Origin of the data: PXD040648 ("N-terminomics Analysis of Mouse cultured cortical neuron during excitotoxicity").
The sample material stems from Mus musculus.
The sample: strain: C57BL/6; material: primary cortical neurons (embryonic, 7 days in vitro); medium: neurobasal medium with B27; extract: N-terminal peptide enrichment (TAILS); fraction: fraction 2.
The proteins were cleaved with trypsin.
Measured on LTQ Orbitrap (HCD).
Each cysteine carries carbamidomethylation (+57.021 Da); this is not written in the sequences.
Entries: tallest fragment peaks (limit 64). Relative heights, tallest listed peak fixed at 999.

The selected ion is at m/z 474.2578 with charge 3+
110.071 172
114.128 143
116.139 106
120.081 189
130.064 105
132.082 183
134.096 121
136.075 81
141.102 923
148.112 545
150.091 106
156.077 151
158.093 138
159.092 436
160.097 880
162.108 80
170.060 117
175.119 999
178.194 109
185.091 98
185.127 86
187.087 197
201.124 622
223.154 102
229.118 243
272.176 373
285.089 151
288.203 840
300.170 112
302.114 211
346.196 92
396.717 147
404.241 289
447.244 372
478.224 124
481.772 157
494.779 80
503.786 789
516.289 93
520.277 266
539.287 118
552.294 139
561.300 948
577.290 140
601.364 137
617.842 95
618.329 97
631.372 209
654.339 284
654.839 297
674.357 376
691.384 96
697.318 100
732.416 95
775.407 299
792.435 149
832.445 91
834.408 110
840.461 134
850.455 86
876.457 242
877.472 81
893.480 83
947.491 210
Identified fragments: 175.119 (y1 +R), 691.384 (y6), 346.196 (y6++), 792.435 (y7 +T), 396.717 (y7++), 893.480 (y8 +T), 447.244 (y8++), 503.786 (y9++ +L), 561.300 (y10++ +D), 654.339 (y11++ +W), 300.170 (b2 +LW), 158.093 (y1-NH3), 516.289 (y4-NH3), 674.357 (y6-NH3), 775.407 (y7-NH3), 876.457 (y8-NH3), 494.779 (y9-H2O++), 552.294 (y10-H2O++), 272.176 (a2), 159.092 (imm. W), 654.839 (y11++ isotope)
Peptide matches:
1) LWDLTTGTTTRR 99%
Modifications: none | Bonds covered: 7 of 11 | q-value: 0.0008 | Order not fixed by the main ion series: G7-R11